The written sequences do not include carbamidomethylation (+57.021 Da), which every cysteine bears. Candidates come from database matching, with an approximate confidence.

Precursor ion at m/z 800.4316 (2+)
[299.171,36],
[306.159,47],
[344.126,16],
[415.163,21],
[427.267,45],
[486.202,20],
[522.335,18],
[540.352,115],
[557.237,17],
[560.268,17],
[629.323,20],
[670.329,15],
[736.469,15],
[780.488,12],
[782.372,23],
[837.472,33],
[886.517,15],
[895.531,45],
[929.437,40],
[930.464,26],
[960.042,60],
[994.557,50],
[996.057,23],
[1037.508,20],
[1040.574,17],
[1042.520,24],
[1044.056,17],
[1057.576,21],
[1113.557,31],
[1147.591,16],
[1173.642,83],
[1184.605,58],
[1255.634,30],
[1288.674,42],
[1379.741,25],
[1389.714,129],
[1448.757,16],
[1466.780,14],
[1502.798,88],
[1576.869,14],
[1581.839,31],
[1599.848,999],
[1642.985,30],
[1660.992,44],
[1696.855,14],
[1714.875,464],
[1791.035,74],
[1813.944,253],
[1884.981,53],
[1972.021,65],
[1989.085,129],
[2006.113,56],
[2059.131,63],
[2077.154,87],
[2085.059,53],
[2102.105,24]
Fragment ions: 306.159 y2; 1173.642 y9; 1288.674 y10; 1389.714 y11; 1502.798 y12; 1599.848 precursor
Peptide call: PLTDILELRNEMR [80%]
Neutral mass: 1598.849 Da

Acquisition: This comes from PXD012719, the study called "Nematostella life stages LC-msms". The origin of the sample is Nematostella vectensis. Cleaved with trypsin. Instrument used: Q Exactive. Processing: isotope clusters collapsed and converted to charge 1; other peaks left as measured.